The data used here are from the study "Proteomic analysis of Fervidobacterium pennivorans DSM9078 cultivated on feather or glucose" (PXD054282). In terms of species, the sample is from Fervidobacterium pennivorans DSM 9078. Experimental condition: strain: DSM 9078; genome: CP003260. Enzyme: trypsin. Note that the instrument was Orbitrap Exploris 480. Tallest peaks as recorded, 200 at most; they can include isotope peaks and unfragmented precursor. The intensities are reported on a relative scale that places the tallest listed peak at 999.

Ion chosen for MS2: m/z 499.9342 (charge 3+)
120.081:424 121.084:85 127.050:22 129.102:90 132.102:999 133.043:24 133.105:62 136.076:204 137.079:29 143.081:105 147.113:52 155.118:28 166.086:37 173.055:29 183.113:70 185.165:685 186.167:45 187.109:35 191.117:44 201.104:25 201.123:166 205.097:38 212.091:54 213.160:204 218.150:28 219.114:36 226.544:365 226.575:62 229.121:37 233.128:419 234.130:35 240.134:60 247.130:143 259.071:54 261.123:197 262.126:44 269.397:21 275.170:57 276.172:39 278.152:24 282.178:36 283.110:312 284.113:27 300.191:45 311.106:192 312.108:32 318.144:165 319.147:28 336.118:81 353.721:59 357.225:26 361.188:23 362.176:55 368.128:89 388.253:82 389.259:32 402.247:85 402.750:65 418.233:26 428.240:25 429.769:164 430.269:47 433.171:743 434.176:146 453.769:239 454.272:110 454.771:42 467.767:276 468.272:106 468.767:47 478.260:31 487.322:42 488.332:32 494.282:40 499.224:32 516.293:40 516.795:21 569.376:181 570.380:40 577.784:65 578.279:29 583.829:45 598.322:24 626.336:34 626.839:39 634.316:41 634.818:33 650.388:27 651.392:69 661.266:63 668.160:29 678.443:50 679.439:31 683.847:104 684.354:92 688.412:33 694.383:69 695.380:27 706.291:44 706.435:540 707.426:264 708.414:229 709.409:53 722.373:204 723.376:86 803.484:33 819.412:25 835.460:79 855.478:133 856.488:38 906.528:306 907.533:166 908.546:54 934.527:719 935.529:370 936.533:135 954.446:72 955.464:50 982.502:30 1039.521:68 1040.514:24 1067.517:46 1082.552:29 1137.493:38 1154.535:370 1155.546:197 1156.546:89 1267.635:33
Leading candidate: VISIRHPMPYGDL
Conf.: 99%
PTMs: none
Molecular formula: C68H108N18O18S
Theoretical neutral mass: 1496.7810 Da
Intensity explained: 51%
Backbone bonds with an ion: 9 of 12
From protein: GTPase (Ferpe_0985, H9UC52)
Location: 154-166
Organism: Fervidobacterium pennivorans
Peptide ends: one end was not made by the enzyme
Matched peaks: y1 (132.102), y2 (247.130), b2 (213.160), b3 (300.191), b5 (569.376), b6 (706.435), b6++ (353.721), b7 (803.484), b7++ (402.247), b8 (934.527), b8++ (467.767), b9++ (516.293), b11++ (626.336), b12++ (683.847), y2-H2O (229.121), y9-H2O (1067.517), y11-H2O++ (634.316), b3-H2O (282.178), a2 (185.165), a6 (678.443), a8 (906.528), PYG internal (318.144), YGD internal (336.118), SIR internal (357.225), PYGD internal (433.171), SIRH internal (494.282), PMPYGD internal (661.266), Y immonium (136.076), y1 13C (133.105), Y immonium 13C (137.079), a2 13C (186.167), PYG internal 13C (319.147), b7++ 13C (402.750), PYGD internal 13C (434.176), b8++ 13C (468.272), b9++ 13C (516.795), b5 13C (570.380), b11++ 13C (626.839), y11-H2O++ 13C (634.818), b12++ 13C (684.354), a8 13C (907.533), b8 13C (935.529), b8 13C2 (936.533)